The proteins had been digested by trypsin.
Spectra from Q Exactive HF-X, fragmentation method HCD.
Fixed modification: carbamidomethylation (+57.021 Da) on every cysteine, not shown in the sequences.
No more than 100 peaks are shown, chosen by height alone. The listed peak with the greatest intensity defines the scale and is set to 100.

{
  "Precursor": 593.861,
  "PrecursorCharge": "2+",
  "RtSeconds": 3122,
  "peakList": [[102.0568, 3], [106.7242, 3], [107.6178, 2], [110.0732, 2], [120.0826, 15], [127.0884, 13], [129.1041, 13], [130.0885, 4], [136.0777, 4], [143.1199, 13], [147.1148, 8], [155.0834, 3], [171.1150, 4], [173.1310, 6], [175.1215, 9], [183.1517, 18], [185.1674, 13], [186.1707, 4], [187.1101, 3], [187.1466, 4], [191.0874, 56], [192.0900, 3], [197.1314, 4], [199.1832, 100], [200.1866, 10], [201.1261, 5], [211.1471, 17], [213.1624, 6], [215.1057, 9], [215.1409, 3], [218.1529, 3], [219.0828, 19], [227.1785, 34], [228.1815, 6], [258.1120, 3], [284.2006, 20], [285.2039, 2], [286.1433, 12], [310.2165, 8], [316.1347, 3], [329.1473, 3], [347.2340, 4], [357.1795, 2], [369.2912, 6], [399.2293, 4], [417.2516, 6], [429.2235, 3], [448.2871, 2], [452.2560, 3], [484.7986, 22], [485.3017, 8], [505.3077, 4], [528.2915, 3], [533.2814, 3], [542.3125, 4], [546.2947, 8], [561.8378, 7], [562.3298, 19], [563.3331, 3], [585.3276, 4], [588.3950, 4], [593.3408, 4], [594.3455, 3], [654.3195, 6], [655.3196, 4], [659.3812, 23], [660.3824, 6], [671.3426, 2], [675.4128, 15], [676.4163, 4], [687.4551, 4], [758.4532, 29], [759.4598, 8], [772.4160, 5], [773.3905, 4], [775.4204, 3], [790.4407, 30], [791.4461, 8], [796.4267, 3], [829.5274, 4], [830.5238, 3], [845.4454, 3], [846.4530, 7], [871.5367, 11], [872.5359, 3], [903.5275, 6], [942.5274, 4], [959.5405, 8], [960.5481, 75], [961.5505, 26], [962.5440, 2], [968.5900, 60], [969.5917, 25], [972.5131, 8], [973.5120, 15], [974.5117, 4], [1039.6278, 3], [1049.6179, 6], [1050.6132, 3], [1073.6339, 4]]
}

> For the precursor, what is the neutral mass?
(m/z − 1.00728) × 2 = 1185.707 Da.

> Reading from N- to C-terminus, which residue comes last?
Lysine (K)

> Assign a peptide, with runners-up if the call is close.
{"LIGIDLGGTTVK": "highly likely"}

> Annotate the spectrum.
y1-18 at 129.1041, y1-17 at 130.0885, y1 at 147.1148, a2 at 199.1832, a2 M+1 at 200.1866, b2 at 227.1785, b2 M+1 at 228.1815, b3 at 284.2006, b3 M+1 at 285.2039, internal-GID at 286.1433, y3 at 347.2340, internal-IGID at 399.2293, y4 at 448.2871, y5 at 505.3077, y6 at 562.3298, y6 M+1 at 563.3331, y7 at 675.4128, y7 M+1 at 676.4163, y8 at 790.4407, y8 M+1 at 791.4461, y9 at 903.5275, y10 at 960.5481, y10 M+1 at 961.5505, y11 at 1073.6339
Looks chimeric with: M(+15.99)APLVLELER, 2+, precursor 593.84. Ions: y1 at 175.1215, b2 at 219.0828, b3 at 316.1347, y3 at 417.2516, b4 at 429.2235, b5 at 528.2915, y4 at 546.2947, y5 at 659.3812, y6 at 758.4532, y7 at 871.5367, y8 at 968.5900, y9 at 1039.6278